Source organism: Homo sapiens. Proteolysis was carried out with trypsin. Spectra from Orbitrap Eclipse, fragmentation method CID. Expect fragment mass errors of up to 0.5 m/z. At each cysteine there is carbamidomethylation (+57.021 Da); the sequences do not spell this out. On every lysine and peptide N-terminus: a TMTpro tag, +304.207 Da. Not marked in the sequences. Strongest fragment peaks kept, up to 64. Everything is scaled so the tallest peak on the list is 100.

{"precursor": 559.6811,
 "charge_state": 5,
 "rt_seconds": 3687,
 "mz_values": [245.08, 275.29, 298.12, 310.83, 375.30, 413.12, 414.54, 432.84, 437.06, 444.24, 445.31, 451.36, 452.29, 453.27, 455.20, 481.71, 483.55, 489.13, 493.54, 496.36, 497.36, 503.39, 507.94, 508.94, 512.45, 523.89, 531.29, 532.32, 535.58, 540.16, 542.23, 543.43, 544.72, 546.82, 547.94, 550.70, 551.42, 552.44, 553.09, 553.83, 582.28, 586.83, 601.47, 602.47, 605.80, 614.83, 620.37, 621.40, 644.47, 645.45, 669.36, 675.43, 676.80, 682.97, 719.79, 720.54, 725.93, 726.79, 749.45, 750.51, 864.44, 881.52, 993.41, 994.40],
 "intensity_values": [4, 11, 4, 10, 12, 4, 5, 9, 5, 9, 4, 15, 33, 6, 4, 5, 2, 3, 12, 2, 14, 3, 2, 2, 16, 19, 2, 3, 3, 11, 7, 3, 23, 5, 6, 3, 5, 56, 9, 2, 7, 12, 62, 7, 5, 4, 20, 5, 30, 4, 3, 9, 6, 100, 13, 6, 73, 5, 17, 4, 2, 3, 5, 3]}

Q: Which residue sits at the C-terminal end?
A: Lysine, symbol K.

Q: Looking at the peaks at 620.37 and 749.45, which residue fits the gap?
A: The distance between the peaks is 129.08, which fits the residue mass of glutamate (E), 129.04.

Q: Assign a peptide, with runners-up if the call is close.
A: FPAEDEFPDLSAHNNHM(+15.99)AK
ID confidence: very high

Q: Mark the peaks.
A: 682.97 = y15+++; 725.93 = y16+++; 601.47 = y13+++; 552.44 = y12+++; 452.29 = b1+; 644.47 = y14+++; 620.37 = b3+; 749.45 = b4+; 451.36 = y1+; 497.36 = b6++; 375.30 = b4++; 275.29 = b2++; 310.83 = b3++; 444.24 = y9+++; 432.84 = b5++; 453.27 = b1+ iso1; 621.40 = b3+ iso1; 993.41 = b6+; 750.51 = b4+ iso1; 994.40 = b6+ iso1; 669.36 = y3+; 864.44 = b5+

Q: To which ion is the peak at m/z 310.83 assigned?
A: At m/z 310.83 the ion is b3++, which denotes the first 3 residues (FPA), charge 2+.

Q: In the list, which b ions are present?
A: b1, b2, b3, b4, b5 and b6.

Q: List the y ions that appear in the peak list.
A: y1, y3, y9, y12, y13, y14, y15 and y16.

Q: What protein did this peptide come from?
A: Creatine kinase B-type (CKB, P12277), residues 14 to 32.